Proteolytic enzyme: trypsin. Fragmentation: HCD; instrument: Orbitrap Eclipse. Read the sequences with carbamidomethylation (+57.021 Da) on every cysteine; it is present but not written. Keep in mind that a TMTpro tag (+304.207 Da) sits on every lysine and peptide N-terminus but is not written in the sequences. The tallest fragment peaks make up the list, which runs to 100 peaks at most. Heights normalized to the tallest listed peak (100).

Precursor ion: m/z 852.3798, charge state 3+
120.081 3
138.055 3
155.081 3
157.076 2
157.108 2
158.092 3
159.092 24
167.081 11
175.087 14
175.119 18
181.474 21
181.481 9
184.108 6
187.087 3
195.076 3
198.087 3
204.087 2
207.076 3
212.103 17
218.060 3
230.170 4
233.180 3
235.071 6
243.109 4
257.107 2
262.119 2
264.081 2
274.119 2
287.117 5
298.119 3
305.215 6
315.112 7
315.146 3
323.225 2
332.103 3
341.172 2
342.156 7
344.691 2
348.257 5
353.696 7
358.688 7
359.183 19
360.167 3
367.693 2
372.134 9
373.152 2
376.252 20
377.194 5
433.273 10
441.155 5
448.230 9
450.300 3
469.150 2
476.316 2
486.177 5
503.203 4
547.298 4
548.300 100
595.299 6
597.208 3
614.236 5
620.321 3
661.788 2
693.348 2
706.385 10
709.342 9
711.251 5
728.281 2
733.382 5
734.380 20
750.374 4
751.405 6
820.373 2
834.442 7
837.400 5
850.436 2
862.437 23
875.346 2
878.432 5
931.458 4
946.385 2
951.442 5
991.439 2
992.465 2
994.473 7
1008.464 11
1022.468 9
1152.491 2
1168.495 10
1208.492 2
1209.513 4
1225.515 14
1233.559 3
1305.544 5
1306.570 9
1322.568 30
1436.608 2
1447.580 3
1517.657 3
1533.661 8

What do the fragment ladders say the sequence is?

From precursor m/z 852.3798 and charge 3+, the neutral mass comes to 2554.118 Da.

y series (read from the C-terminus; start 19.018, water plus a proton):
y1 175.119: +156.101 = R
y? 377.194: +202.075 = a gap consistent with A + M, or D + S
y? 448.230: +71.036 = A
y? 595.299: +147.069 = F
y? 709.342: +114.043 = N
y? 837.400: +128.058 = Q
y? 951.442: +114.042 = N
y? 1008.464: +57.022 = G
y? 1168.495: +160.031 = C(+57.02)
y? 1225.515: +57.020 = G
y? 1322.568: +97.053 = P
y? 1436.608: +114.040 = N
y? 1533.661: +97.053 = P
From the final y ion to the whole peptide (MH+): 1021.46 = a stretch of undetermined residues

From the N-terminus, the b series, with one proton (1.007) as its origin:
b1 376.252: +375.245 = A with the terminal +304.21
b2 433.273: +57.021 = G
b3 548.300: +115.027 = D
b4 734.380: +186.080 = W
b5 862.437: +128.057 = Q
b6 1022.468: +160.031 = C(+57.02)
b8 1233.559: +211.091 = a gap consistent with N + P

Together the steps give AGDWQCPNPGCGNQNFA[gap 202.075]R, with each open stretch written as its mass.

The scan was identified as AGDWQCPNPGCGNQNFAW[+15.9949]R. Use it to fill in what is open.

202.075 = W[+15.9949] (calculated 202.074)
The whole peptide comes to 2554.119 Da, against 2554.118 measured.

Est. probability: 0.90
Explained peaks: 120.081 [imm(F)]; 155.081 [internal PG]; 157.108 [y1-H2O]; 158.092 [y1-NH3]; 159.092 [imm(W)]; 175.119 [y1]; 184.108 [internal PN-CO]; 212.103 [internal PN]; 218.060 [internal GC]; 243.109 [internal NQ]; 262.119 [internal NF]; 274.119 [internal AW[+15.9949]]; 305.215 [whole tag]; 315.112 [internal PGC]; 315.146 [internal WQ]; 332.103 [internal CGN]; 348.257 [a1]; 359.183 [y2-H2O]; 360.167 [y2-NH3]; 372.134 [internal CPN]; 376.252 [b1]; 377.194 [y2]; 433.273 [b2]; 448.230 [y3]; 486.177 [internal PGCGN]; 548.300 [b3]; 595.299 [y4]; 614.236 [internal PGCGNQ]; 661.788 [y11^2]; 706.385 [a4]; 709.342 [y5]; 734.380 [b4]; 820.373 [y6-NH3]; 834.442 [a5]; 837.400 [y6]; 862.437 [b5]; 951.442 [y7]; 991.439 [y8-NH3]; 994.473 [a6]; 1008.464 [y8]; 1022.468 [b6]; 1168.495 [y9]; 1208.492 [y10-NH3]; 1225.515 [y10]; 1233.559 [b8]; 1305.544 [y11-NH3]; 1322.568 [y11]; 1436.608 [y12]; 1533.661 [y13]